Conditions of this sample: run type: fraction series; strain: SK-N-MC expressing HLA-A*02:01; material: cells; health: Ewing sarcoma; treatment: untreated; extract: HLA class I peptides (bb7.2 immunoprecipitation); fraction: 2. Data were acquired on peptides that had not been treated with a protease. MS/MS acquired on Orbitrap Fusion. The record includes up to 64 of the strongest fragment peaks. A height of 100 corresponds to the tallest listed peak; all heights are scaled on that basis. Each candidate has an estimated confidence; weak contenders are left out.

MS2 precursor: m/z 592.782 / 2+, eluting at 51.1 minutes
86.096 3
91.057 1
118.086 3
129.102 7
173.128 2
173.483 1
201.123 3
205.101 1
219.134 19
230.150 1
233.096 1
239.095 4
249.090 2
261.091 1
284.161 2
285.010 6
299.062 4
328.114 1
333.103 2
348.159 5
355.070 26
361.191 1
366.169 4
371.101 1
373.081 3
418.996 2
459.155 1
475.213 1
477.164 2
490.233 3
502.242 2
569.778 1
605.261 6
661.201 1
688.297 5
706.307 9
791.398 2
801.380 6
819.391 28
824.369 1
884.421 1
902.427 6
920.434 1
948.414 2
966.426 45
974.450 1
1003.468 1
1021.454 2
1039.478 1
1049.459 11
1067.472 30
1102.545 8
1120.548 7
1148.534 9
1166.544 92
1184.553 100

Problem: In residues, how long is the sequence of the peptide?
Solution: 10 amino acid residues.

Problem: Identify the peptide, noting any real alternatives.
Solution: {"KTMEDTLM[Oxidation]TV": 0.99}

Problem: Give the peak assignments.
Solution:
86.10  Imm-L/I
118.09  y1
201.12  y2-H2O
219.13  y2
230.15  b2
348.16  y3-H2O
361.19  b3
366.17  y3
477.16  int TMED
490.23  b4
605.26  b5
688.30  b6-H2O
706.31  b6
791.40  a7
801.38  b7-H2O
819.39  b7
824.37  y7
902.43  b8-CH4SO
948.41  b8-H2O
966.43  b8
1039.48  a9
1049.46  b9-H2O
1067.47  b9
1184.55  precursor

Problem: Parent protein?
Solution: Arfaptin-2 (ARFIP2, P53365), residues 216 to 225.

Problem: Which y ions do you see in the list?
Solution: y1, y2, y3 and y7.